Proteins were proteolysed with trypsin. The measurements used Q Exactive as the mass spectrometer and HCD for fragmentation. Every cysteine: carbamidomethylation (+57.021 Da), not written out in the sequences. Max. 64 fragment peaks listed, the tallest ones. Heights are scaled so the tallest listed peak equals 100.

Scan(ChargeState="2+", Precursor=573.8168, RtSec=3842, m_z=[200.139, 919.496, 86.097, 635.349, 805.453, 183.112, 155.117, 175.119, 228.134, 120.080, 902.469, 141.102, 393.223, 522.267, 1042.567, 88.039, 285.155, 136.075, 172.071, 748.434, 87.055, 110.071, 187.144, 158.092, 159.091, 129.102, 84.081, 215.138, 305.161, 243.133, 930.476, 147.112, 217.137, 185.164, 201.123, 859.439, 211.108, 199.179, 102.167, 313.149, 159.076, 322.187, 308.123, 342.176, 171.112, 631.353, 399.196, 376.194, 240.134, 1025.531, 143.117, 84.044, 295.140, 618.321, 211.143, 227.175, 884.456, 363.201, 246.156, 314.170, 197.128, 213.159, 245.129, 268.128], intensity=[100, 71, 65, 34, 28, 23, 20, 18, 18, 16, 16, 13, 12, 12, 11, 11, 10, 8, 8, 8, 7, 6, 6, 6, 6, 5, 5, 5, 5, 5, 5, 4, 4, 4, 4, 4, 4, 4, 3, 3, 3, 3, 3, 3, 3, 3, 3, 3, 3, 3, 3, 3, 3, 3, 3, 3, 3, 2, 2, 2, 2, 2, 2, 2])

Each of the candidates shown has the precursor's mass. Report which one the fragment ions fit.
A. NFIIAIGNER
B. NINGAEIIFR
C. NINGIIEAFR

NINGIIEAFR, candidate C. Match counts for b and y ions: 1 for A, 8 for B and 11 for C.

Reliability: almost certain, 99%
Matched peaks:
84.044 E-H2O immonium
86.097 L/I immonium
87.055 a1
120.080 F immonium
143.117 int GI-CO
158.092 y1-NH3
171.112 int GI
172.071 int NG
175.119 y1
199.179 int II-CO
200.139 a2
211.108 b2-NH3
215.138 int IE-CO
227.175 int II
228.134 b2
243.133 int IE
285.155 int ING
305.161 y2-NH3
314.170 int IEA
322.187 y2
342.176 b3
376.194 y3-NH3
393.223 y3
399.196 b4
522.267 y4
618.321 y5-NH3
635.349 y5
748.434 y6
805.453 y7
902.469 y8-NH3
919.496 y8